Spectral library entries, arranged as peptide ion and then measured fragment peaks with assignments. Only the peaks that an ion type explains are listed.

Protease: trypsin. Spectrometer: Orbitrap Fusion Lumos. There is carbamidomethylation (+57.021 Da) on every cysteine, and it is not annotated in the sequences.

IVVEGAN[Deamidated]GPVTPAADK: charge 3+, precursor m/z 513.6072
147.113 12 y1
185.165 32 a2
213.160 28 b2
244.093 7 int. GAN[Deamidated]
333.177 16 y3
355.161 14 int. PAAD
404.215 11 y4
501.268 100 y5
602.315 57 y6
741.384 23 b8
780.419 11 y8-H2O
855.455 8 y9
970.476 14 y10
Match probability: 0.90

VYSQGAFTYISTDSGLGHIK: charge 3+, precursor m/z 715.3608
195.087 4 int. GH
216.098 7 int. SQ
235.144 42 a2
251.151 4 int. HI
260.197 5 y2
263.139 11 b2
273.119 11 int. SQG
308.172 6 int. LGH
344.157 5 int. SQGA
377.182 4 int. GAFT
397.256 8 y3
454.278 16 y4
567.361 4 y5
624.384 11 y6
711.414 31 y7
826.441 22 y8
836.397 10 b8-H2O
909.475 3 y9-H2O
927.488 25 y9
996.509 9 y10-H2O
999.463 3 b9-H2O
1014.522 100 y10
1109.592 4 y11-H2O
1127.609 42 y11
1290.664 26 y12
1391.718 25 y13
1538.792 12 y14
1666.845 7 y16
Match probability: 0.99

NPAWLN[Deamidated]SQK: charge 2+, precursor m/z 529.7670
129.102 24 y1-H2O
130.086 7 y1-NH3
141.102 11 int. PA-CO
147.113 19 y1
159.092 16 imm W
169.097 12 int. PA
184.108 11 a2
195.077 19 b2-NH3
212.103 41 b2
257.161 6 y2-H2O
258.145 10 y2-NH3
265.129 9 b3-H2O
266.114 27 b3-NH3
275.171 8 y2
283.140 20 b3
313.115 4 int. N[Deamidated]SQ-H2O
331.125 4 int. N[Deamidated]SQ
355.177 9 int. PAW
362.203 42 y3
452.194 4 b4-NH3
459.220 6 y4-H2O
460.205 12 y4-NH3
468.258 3 int. PAWL
469.221 5 b4
477.230 100 y4
572.299 6 y5-H2O
573.289 4 y5-NH3
583.285 4 int. PAWLN[Deamidated]
590.315 64 y5
758.385 5 y6-H2O
759.373 14 y6-NH3
776.393 77 y6
829.418 3 y7-H2O
847.429 50 y7
944.481 38 y8
Match probability: 0.99